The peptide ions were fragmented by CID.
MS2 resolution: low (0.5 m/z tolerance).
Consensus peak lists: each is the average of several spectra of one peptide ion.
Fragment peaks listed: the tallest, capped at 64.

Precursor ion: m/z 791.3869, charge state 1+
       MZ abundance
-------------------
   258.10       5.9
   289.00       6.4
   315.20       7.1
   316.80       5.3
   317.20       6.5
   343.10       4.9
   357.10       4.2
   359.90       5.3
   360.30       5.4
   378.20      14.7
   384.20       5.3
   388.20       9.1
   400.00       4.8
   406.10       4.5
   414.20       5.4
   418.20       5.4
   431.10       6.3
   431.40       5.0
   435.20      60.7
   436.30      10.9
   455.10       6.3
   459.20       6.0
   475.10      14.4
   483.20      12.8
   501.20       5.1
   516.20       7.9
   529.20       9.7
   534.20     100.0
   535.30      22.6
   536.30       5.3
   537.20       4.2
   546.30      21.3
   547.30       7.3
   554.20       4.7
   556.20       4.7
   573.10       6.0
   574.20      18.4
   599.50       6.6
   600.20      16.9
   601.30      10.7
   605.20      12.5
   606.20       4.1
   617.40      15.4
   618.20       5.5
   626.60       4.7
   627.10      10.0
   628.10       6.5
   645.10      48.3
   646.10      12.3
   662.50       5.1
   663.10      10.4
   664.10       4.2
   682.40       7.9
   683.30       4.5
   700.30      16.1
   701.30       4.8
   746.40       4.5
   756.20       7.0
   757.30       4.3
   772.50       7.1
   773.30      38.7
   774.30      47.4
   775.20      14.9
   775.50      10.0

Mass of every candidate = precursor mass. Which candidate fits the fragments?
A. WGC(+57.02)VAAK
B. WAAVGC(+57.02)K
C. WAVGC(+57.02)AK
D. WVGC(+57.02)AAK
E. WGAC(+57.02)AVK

Option C, WAVGC(+57.02)AK.

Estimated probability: 99%
Peak assignments: y3 378.20 | y4 435.20 | y4 M+1 436.30 | y5 534.20 | y5 M+1 535.30 | a5 546.30 | b5 574.20 | y6 605.20 | y6 M+1 606.20 | b6-H2O 627.10 | b6 645.10 | b6 M+1 646.10 | precursor-H2O 773.30 | precursor-NH3 774.30